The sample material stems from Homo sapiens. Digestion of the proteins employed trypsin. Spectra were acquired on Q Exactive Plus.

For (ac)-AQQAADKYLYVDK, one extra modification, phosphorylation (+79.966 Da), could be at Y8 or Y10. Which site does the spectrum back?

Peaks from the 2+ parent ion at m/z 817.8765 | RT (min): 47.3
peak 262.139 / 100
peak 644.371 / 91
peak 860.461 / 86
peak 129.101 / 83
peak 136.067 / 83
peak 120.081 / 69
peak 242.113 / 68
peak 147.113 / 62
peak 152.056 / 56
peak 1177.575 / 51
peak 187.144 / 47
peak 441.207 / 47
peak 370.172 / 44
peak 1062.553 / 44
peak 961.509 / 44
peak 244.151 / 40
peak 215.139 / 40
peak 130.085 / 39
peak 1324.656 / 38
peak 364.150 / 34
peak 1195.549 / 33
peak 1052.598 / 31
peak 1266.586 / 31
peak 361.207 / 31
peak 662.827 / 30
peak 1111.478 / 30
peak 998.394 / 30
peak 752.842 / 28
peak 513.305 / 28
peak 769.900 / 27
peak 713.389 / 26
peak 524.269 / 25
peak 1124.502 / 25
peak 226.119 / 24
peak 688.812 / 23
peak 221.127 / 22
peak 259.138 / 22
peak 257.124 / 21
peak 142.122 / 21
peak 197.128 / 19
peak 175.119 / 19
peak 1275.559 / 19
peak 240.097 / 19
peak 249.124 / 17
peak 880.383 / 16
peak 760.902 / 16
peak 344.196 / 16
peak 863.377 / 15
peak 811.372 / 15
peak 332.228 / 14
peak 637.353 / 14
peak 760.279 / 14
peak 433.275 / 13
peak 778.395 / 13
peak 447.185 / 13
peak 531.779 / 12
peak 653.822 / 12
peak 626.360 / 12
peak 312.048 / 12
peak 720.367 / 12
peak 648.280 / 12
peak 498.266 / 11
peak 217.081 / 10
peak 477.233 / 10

The modification is assigned to Y8: (ac)-AQQAADKY(ph)LYVDK. Y8 fits y4 at 524.269, b8 at 998.394 and b9 at 1111.478; the alternative, Y10, fails to.

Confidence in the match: near certain, 99%
Matched peaks: 129.101: y1-H2O | 130.085: y1-NH3 | 147.113: y1 | 242.113: b2 | 262.139: y2 | 361.207: y3 | 370.172: b3 | 441.207: b4 | 524.269: y4 | 637.353: y5 | 648.280: int. KY(ph)LY | 688.812: y11-NH3^2+ | 752.842: y12-NH3^2+ | 880.383: y6 | 998.394: b8 | 1111.478: b9